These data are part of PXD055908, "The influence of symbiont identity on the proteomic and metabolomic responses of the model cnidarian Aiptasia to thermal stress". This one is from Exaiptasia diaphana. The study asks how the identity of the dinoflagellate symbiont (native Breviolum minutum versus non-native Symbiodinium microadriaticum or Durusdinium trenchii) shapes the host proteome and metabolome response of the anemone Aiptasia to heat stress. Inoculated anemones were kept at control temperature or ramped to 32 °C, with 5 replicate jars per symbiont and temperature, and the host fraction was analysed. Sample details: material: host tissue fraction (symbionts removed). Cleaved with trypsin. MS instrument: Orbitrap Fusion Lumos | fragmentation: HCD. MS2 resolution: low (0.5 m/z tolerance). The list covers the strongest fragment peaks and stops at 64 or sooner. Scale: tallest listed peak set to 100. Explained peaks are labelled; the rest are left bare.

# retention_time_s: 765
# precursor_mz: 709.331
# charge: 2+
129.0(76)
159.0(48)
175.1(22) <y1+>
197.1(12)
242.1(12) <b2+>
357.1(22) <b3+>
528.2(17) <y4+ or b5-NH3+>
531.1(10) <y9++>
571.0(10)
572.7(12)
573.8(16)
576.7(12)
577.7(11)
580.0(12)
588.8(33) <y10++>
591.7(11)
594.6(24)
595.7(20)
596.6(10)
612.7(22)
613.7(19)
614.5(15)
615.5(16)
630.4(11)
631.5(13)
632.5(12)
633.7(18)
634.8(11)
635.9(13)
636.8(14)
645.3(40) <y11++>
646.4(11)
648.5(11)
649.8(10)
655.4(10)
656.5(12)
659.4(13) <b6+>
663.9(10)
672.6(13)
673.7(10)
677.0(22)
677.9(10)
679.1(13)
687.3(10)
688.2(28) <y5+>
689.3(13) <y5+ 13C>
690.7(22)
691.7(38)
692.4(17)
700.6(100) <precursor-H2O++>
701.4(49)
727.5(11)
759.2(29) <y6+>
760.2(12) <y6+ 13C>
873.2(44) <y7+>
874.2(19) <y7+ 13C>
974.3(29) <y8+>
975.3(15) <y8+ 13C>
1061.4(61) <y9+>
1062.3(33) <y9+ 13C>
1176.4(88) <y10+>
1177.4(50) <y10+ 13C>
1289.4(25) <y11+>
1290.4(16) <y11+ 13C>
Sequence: KLDSTNAC[Carbamidomethyl]SHER (high)
Modifications: carbamidomethylation on C8; Formula: C55H92N20O22S; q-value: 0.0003; Precursor neutral mass: 1416.647 Da